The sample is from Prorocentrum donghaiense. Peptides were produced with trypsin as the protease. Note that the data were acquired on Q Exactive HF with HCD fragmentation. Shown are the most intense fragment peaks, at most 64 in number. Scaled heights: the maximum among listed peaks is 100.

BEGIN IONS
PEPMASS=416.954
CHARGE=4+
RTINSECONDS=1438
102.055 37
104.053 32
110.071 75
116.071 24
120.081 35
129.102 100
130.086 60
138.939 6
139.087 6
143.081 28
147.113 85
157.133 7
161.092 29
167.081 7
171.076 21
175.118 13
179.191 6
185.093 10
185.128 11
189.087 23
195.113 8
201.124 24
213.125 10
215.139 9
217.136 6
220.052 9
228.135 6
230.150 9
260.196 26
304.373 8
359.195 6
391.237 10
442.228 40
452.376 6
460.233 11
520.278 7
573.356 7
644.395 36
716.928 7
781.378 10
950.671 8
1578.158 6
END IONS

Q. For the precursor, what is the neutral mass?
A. 1663.787 Da, from (m/z − 1.00728) × 4.

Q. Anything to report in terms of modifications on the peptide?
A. None.

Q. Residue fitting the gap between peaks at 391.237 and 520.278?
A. Difference 129.041, in line with glutamate (E) (residue mass 129.043).

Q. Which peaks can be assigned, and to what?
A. 102.055 (Imm-E), 104.053 (Imm-M), 110.071 (Imm-H), 120.081 (Imm-F), 129.102 (y_1-H2O), 130.086 (y_1-NH3), 147.113 (y_1), 213.125 (b_2-NH3), 230.150 (b_2), 260.196 (y_2), 359.195 (b_3), 391.237 (y_3), 442.228 (b_4-H2O), 460.233 (b_4), 520.278 (y_4)

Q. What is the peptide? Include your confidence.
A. KTETADTHNFEMLK (99%)

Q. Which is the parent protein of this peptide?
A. Reverse transcriptase Ty1/copia-type domain-containing protein (PCOR1329_LOCUS67118, A0ABN9WKJ1, Prorocentrum cordatum), residues 291 to 304.